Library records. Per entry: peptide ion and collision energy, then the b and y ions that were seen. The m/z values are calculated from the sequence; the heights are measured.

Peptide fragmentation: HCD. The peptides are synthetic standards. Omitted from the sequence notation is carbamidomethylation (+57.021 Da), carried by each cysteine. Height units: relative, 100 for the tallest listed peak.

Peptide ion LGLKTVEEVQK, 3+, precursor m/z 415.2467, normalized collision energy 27
147.113 = 12 [y1]
171.113 = 11 [b2]
275.171 = 8 [y2]
371.229 = 2 [b7++]
374.240 = 10 [y3]
412.292 = 1 [b4]
480.772 = 25 [y8++]
503.282 = 15 [y4]
513.340 = 5 [b5]
537.314 = 11 [y9++]
565.824 = 100 [y10++]
612.408 = 5 [b6]
632.325 = 19 [y5]
731.393 = 13 [y6]
741.451 = 4 [b7]
832.441 = 40 [y7]
870.493 = 3 [b8]
960.536 = 6 [y8]

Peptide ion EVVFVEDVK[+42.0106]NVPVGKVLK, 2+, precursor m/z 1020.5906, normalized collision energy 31
147.113 = 6 [y1]
229.118 = 41 [b2]
260.197 = 4 [y2]
328.187 = 28 [b3]
359.265 = 6 [y3]
475.255 = 28 [b4]
544.382 = 21 [y5]
574.324 = 8 [b5]
703.366 = 4 [b6]
733.932 = 5 [y13++]
740.503 = 100 [y7]
818.393 = 5 [b7]
839.571 = 5 [y8]
857.001 = 5 [y15++]
953.614 = 30 [y9]
1123.720 = 34 [y10]
1222.788 = 17 [y11]
1300.678 = 5 [b11]
1337.815 = 24 [y12]
1466.858 = 30 [y13]
1565.926 = 15 [y14]

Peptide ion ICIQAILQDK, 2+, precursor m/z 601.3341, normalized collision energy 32
147.113 = 15 [y1]
262.140 = 17 [y2]
274.122 = 100 [b2]
387.206 = 9 [b3]
390.198 = 19 [y3]
503.282 = 38 [y4]
515.265 = 3 [b4]
544.792 = 8 [y9++]
586.302 = 10 [b5]
616.366 = 19 [y5]
687.404 = 47 [y6]
699.386 = 3 [b6]
815.462 = 46 [y7]
928.546 = 70 [y8]
1088.577 = 20 [y9]

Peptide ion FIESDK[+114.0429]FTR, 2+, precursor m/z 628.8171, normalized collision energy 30
175.119 = 6 [y1]
261.160 = 22 [b2]
276.167 = 4 [y2]
333.190 = 1 [y4++]
390.202 = 4 [b3]
423.235 = 6 [y3]
434.220 = 2 [y6++]
477.234 = 1 [b4]
498.741 = 5 [y7++]
555.283 = 5 [y8++]
665.373 = 11 [y4]
780.400 = 10 [y5]
867.432 = 40 [y6]
996.474 = 100 [y7]
1109.559 = 6 [y8]

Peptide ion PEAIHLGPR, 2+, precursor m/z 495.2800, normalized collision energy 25
175.119 = 6 [y1]
227.103 = 53 [b2]
272.172 = 7 [y2]
298.140 = 44 [b3]
329.193 = 36 [y3]
382.232 = 46 [y7++]
411.224 = 21 [b4]
442.277 = 37 [y4]
446.754 = 23 [y8++]
548.283 = 23 [b5]
579.336 = 84 [y5]
692.420 = 33 [y6]
763.457 = 100 [y7]
892.500 = 42 [y8]

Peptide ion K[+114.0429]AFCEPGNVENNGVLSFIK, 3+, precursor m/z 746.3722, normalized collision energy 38
147.113 = 51 [y1]
260.197 = 36 [y2]
314.182 = 34 [b2]
407.265 = 33 [y3]
424.192 = 4 [b6++]
461.251 = 52 [b3]
494.297 = 72 [y4]
509.724 = 5 [b8++]
559.258 = 10 [b9++]
607.381 = 76 [y5]
621.281 = 26 [b4]
706.450 = 13 [y6]
750.324 = 100 [b5]
763.471 = 41 [y7]
847.377 = 4 [b6]
877.514 = 24 [y8]
904.398 = 25 [b7]
991.557 = 33 [y9]
1018.441 = 26 [b8]
1117.510 = 7 [b9]
1120.600 = 42 [y10]
1219.668 = 11 [y11]

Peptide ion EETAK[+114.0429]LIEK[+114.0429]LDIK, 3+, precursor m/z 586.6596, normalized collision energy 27
147.113 = 20 [y1]
259.092 = 14 [b2]
260.197 = 68 [y2]
360.140 = 2 [b3]
365.727 = 5 [y5++]
375.224 = 13 [y3]
393.703 = 2 [b6++]
430.248 = 8 [y6++]
450.245 = 1 [b7++]
486.790 = 23 [y7++]
488.308 = 22 [y4]
543.332 = 10 [y8++]
664.401 = 29 [y9++]
673.315 = 4 [b5]
699.919 = 23 [y10++]
730.446 = 40 [y5]
749.891 = 4 [b11++]
750.443 = 43 [y11++]
786.399 = 9 [b6]
814.965 = 4 [y12++]
859.488 = 100 [y6]
899.483 = 3 [b7]
972.572 = 30 [y7]
1085.656 = 11 [y8]

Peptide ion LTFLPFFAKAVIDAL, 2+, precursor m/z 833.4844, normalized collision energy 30
132.102 = 20 [y1]
203.139 = 23 [y2]
215.139 = 34 [b2]
318.166 = 9 [y3]
362.207 = 91 [b3]
431.250 = 6 [y4]
475.292 = 26 [b4]
568.829 = 6 [b10++]
596.342 = 17 [y11++]
618.363 = 3 [b11++]
652.884 = 3 [y12++]
729.451 = 14 [y7]
800.488 = 14 [y8]
866.481 = 3 [b7]
947.556 = 14 [y9]
1065.613 = 3 [b9]
1094.625 = 11 [y10]
1136.650 = 11 [b10]
1191.677 = 100 [y11]
1235.719 = 17 [b11]
1304.761 = 6 [y12]
1348.803 = 6 [b12]
1451.830 = 3 [y13]
1463.830 = 3 [b13]

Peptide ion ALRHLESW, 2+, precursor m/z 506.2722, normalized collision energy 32
185.128 = 3 [b2]
205.097 = 81 [y1]
239.648 = 6 [b4++]
292.129 = 87 [y2]
296.190 = 24 [b5++]
341.230 = 29 [b3]
360.711 = 66 [b6++]
404.227 = 52 [b7++]
421.172 = 2 [y3]
470.754 = 3 [y7++]
478.288 = 73 [b4]
534.256 = 1 [y4]
591.373 = 48 [b5]
671.315 = 4 [y5]
720.415 = 100 [b6]
807.447 = 34 [b7]
827.416 = 14 [y6]
940.500 = 2 [y7]

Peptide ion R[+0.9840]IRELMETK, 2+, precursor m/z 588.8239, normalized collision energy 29
147.113 = 31 [y1]
248.160 = 100 [y2]
377.203 = 7 [y3]
400.726 = 1 [b6++]
427.278 = 2 [b3]
465.247 = 7 [b7++]
508.244 = 5 [y4]
510.281 = 16 [y8++]
515.771 = 5 [b8++]
556.320 = 4 [b4]
621.328 = 4 [y5]
669.404 = 10 [b5]
750.370 = 4 [y6]
800.445 = 20 [b6]
906.471 = 3 [y7]
929.487 = 92 [b7]
1019.555 = 4 [y8]
1030.535 = 28 [b8]

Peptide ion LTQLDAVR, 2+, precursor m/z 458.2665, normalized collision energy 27
175.119 = 9 [y1]
215.139 = 26 [b2]
230.629 = 2 [y4++]
274.187 = 7 [y2]
343.198 = 8 [b3]
345.224 = 20 [y3]
351.201 = 9 [y6++]
401.725 = 16 [y7++]
456.282 = 1 [b4]
460.251 = 44 [y4]
573.336 = 73 [y5]
701.394 = 100 [y6]
802.442 = 34 [y7]

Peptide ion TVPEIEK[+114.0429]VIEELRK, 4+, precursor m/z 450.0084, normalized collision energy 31
147.113 = 3 [y1]
201.123 = 32 [b2]
208.653 = 1 [y3++]
273.174 = 2 [y4++]
303.214 = 4 [y2]
337.695 = 3 [y5++]
394.237 = 20 [y6++]
416.298 = 11 [y3]
443.771 = 4 [y7++]
532.970 = 100 [y12+++]
545.341 = 23 [y4]
564.840 = 8 [y8++]
629.362 = 11 [y9++]
674.383 = 78 [y5]
685.904 = 29 [y10++]
750.425 = 22 [y11++]
787.467 = 51 [y6]
886.536 = 13 [y7]